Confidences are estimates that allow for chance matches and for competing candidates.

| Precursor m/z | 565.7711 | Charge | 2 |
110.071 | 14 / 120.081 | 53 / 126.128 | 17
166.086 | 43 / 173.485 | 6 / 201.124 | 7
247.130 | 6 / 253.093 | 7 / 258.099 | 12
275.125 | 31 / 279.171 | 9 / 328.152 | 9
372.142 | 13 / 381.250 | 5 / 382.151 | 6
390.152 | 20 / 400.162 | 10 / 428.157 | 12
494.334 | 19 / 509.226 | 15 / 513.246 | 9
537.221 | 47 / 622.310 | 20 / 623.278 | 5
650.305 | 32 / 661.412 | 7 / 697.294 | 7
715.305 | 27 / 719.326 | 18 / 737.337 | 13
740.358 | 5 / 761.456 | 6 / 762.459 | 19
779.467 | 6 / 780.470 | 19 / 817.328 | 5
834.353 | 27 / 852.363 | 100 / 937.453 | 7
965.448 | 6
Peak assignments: y1+ = 166.086 | y2+ = 279.171 | b2+ = 275.125 | b3+ = 390.152 | b4+ = 537.221 | b5+ = 650.305 | b6+ = 737.337 | b7+ = 852.363 | b8+ = 965.448 | b3-H2O+ = 372.142 | b6-H2O+ = 719.326 | b7-H2O+ = 834.353 | a2+ = 247.130 | a4+ = 509.226 | a5+ = 622.310 | a8+ = 937.453 | int LS = 201.124 | int HD = 253.093 | int HDF = 400.162 | int HDFL = 513.246 | Imm-H = 110.071 | Imm-F = 120.081
Best match: HHDFLSDLF - 0.99
PTMs: none | Calculated monoisotopic mass: 1129.5193 Da | Precursor error: +7.4 ppm | Share of listed intensity explained: 73% | Bond coverage: 7 of 8 | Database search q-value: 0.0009 | Protein's organism: Homo sapiens

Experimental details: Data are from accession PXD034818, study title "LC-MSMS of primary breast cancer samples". Source organism: Homo sapiens. Recorded for this sample: material: primary breast tumour tissue; clinical group: breast cancer; treatment: none (no chemotherapy before resection); extract: MHC class I-associated peptides. Digestion enzyme: none used. The instrument used was Orbitrap Fusion.